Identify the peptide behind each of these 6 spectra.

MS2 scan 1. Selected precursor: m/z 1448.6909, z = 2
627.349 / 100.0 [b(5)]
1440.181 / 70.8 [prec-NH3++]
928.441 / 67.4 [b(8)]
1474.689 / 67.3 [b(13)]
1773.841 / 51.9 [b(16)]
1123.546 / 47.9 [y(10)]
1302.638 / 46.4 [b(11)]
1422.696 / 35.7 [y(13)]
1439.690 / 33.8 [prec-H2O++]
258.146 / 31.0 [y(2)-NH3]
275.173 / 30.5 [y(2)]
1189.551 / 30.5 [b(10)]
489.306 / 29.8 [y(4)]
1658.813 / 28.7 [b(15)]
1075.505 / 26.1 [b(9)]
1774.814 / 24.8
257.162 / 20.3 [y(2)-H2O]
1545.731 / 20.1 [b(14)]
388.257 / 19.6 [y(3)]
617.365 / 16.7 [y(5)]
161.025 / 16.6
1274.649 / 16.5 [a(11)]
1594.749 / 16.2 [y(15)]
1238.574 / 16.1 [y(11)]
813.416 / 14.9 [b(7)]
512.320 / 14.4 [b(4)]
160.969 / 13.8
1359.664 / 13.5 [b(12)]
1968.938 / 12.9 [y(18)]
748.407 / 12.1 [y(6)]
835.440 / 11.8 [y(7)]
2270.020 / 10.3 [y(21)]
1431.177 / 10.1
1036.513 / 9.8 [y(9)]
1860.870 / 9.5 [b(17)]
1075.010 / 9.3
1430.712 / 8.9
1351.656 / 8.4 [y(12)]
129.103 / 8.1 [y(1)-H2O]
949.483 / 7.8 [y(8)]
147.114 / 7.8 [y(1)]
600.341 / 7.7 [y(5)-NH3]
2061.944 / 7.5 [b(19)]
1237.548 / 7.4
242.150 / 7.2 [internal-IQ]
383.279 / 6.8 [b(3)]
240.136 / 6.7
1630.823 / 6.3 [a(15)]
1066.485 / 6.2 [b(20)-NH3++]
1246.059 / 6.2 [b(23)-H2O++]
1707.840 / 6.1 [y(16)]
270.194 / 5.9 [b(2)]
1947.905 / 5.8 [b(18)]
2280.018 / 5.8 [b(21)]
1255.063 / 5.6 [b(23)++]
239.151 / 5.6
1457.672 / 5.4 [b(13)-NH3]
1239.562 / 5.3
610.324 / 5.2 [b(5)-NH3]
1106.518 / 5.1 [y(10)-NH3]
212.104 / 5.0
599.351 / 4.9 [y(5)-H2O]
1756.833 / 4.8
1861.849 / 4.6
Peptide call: RLLEDGEDFNLGDALDSSNSMQTIQK
Match confidence: firm
Matched intensity: 90%
Precursor neutral mass: 2895.367 Da

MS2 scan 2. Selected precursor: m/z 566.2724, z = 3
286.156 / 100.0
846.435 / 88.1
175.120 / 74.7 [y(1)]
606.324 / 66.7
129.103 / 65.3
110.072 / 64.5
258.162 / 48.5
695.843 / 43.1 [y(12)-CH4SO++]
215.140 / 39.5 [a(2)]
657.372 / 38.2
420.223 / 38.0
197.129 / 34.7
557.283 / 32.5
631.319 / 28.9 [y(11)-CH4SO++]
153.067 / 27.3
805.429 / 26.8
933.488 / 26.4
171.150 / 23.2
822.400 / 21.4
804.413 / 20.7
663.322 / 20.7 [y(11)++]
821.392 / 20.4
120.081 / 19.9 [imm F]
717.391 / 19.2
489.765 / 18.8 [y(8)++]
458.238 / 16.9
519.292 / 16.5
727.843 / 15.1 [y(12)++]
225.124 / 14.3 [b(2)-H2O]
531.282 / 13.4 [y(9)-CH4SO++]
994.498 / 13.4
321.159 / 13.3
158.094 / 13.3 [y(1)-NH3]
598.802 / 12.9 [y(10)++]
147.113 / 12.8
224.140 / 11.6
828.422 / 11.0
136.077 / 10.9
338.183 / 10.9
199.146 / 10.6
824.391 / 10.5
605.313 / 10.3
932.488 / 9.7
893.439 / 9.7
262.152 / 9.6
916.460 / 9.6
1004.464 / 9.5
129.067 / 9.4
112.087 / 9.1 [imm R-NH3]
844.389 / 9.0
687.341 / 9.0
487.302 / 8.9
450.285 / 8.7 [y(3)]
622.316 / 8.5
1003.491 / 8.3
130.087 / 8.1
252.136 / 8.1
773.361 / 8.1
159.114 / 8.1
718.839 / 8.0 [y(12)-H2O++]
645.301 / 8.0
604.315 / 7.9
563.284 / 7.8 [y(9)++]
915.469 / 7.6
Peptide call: ELEEAM[Oxidation]AGERDKFR
Match confidence: firm
Matched intensity: 25%
Precursor neutral mass: 1695.795 Da

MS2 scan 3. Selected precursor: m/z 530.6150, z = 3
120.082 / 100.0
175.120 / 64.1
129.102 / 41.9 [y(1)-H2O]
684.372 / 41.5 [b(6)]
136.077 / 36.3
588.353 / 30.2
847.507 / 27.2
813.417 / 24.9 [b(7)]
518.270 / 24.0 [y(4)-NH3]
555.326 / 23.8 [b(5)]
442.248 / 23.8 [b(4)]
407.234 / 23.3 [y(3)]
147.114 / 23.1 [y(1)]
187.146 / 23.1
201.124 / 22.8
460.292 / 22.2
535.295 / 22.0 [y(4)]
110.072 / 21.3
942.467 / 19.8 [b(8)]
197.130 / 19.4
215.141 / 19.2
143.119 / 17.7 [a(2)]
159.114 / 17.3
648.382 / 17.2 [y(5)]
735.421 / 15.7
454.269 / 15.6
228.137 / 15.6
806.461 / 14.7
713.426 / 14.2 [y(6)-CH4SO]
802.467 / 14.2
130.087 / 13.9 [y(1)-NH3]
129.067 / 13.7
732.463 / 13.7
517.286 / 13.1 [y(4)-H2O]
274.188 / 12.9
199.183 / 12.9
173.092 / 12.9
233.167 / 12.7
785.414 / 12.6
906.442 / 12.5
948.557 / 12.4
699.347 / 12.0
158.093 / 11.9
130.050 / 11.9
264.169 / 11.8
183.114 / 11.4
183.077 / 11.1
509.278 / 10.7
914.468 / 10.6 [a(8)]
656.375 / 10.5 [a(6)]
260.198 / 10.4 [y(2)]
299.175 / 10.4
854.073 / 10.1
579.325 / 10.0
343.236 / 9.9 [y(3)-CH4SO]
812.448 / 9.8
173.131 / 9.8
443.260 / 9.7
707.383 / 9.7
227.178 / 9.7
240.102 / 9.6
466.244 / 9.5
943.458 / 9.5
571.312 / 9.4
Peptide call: GLRDLEEEIQM[Oxidation]LK
Match confidence: firm
Matched intensity: 33%
Precursor neutral mass: 1588.823 Da

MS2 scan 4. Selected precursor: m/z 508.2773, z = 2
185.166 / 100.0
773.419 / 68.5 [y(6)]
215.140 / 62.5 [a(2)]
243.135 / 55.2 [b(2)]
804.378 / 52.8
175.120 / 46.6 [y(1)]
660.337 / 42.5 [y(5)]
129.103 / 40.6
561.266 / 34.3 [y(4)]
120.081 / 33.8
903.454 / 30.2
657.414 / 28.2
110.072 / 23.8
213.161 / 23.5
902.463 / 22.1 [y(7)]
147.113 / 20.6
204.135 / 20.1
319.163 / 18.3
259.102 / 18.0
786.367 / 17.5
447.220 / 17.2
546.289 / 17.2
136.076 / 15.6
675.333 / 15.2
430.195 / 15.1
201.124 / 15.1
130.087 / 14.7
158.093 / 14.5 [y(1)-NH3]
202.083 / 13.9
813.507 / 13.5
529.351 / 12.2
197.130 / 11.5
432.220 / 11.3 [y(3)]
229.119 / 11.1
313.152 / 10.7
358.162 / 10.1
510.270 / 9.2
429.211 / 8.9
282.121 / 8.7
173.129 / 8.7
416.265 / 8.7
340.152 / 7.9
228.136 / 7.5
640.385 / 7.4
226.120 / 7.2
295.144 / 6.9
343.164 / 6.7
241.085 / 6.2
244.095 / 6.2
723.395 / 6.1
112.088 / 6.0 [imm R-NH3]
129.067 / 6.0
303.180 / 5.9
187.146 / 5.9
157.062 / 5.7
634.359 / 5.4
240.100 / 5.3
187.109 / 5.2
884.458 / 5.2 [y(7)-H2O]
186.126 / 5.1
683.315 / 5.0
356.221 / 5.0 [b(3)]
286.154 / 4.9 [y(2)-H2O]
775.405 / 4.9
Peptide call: LELVEQER
Match confidence: firm
Matched intensity: 33%
Precursor neutral mass: 1014.540 Da

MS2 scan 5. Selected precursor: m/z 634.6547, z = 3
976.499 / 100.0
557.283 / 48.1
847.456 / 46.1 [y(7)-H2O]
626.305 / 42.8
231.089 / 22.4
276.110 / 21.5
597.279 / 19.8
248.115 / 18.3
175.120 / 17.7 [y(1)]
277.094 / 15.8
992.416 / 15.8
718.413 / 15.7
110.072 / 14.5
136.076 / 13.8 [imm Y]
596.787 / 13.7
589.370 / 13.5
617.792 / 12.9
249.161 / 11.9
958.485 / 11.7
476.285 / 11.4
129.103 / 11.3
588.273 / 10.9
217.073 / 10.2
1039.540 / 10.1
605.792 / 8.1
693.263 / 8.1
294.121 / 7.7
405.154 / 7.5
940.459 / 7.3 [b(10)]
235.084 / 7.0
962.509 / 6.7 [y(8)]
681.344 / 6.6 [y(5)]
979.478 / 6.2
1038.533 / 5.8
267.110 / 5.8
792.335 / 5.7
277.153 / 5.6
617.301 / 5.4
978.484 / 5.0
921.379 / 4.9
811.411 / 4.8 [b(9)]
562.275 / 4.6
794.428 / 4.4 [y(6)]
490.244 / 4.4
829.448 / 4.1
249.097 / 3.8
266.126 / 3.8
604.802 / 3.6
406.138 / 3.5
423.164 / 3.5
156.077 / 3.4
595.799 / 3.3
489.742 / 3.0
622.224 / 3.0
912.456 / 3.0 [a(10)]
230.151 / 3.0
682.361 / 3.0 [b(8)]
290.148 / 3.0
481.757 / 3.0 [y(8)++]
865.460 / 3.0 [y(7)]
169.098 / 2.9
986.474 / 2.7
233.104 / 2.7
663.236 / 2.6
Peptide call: LRGPSGGGEEPALSQYQR
Match confidence: good
Matched intensity: 17%
Precursor neutral mass: 1900.942 Da

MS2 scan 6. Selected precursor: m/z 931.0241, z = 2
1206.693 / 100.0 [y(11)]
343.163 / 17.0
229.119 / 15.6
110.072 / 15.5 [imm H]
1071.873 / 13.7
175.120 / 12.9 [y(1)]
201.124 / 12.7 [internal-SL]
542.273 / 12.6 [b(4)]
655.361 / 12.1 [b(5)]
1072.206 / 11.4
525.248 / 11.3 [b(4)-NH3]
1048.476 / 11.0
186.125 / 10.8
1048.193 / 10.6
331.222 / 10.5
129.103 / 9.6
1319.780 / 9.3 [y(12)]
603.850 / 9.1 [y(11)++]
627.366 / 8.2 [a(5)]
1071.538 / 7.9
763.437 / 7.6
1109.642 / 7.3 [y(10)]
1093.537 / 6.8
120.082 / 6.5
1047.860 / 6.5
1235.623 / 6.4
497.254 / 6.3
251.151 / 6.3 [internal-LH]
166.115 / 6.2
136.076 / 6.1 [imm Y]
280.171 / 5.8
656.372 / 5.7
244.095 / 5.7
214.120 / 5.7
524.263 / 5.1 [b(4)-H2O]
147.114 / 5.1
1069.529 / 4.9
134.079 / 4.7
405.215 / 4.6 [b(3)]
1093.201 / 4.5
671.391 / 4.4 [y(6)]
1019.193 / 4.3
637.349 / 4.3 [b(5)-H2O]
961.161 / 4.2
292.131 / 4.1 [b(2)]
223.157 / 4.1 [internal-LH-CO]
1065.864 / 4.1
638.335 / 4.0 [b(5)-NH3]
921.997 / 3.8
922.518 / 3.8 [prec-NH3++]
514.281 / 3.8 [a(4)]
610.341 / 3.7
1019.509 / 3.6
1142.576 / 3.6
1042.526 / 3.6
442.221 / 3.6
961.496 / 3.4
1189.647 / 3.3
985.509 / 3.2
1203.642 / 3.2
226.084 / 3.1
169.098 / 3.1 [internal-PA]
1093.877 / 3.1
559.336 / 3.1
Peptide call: QYLHLPPEIVPASLQR
Match confidence: good
Matched intensity: 50%
Precursor neutral mass: 1860.034 Da

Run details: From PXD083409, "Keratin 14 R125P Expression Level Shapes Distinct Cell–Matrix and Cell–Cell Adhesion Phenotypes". Source species: Homo sapiens. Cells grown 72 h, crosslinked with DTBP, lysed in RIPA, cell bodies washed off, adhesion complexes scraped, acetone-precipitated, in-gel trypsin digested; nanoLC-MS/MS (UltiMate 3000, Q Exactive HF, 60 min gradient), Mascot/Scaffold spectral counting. Recorded for this sample: material: integrin adhesion complexes from keratinocytes; time: 72 h culture; extract: DTBP-crosslinked integrin adhesion complex isolation, in-gel trypsin digestion. Cleaved with trypsin. MS instrument: Q Exactive HF.